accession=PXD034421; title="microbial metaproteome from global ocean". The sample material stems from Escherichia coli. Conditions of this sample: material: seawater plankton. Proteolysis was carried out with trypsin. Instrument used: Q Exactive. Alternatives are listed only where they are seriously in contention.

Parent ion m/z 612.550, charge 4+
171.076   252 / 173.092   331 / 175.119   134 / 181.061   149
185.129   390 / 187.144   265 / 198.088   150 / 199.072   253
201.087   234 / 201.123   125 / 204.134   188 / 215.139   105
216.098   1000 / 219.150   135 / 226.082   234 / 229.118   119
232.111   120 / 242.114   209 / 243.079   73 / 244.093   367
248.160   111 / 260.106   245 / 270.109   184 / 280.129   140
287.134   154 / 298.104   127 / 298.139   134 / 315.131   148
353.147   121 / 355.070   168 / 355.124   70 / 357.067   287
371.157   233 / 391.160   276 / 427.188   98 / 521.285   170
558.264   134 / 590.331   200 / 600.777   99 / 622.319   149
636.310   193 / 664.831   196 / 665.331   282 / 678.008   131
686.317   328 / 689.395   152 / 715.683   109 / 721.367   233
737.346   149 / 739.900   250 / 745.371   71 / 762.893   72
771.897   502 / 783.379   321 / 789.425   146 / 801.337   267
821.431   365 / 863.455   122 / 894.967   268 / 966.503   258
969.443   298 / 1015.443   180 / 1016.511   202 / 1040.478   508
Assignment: TNAENEFVTIKK[+57.0215]DVDGAYM[+15.9949]TK (prob. 75%); alternatively TNAENEFVTIK[+57.0215]KDVDGAYM[+15.9949]TK (prob. 15%)
Too few site-determining ions to place the modification firmly.
Source protein: Keratin, type II cytoskeletal 1 (KRT1, P04264) | Protein positions: 278-298 | Organism: Homo sapiens | Measured neutral mass: 2446.171 Da
What each peak is (best match):
| m/z | ion |
|---|---|
| 198.088 | b(2)-H2O |
| 199.072 | b(2)-NH3 |
| 216.098 | b(2) |
| 244.093 | internal DGA |
| 248.160 | y(2) |
| 270.109 | b(3)-NH3 |
| 287.134 | b(3) |
| 315.131 | internal NAE |
| 391.160 | internal NEF |
| 558.264 | y(4) |
| 600.777 | y(10)++ |
| 622.319 | y(6)-CH4SO |
| 664.831 | y(11)++ |
| 665.331 | y(11)++ 13C |
| 678.008 | y(17)+++ |
| 686.317 | y(6) |
| 721.367 | y(12)++ |
| 737.346 | y(7)-CH4SO |
| 739.900 | y(13)-CH4SO++ |
| 762.893 | y(13)-H2O++ |
| 771.897 | y(13)++ |
| 801.337 | y(7) |
| 821.431 | y(14)++ |
| 894.967 | y(15)++ |
| 1015.443 | y(9) |
| 1016.511 | y(17)++ |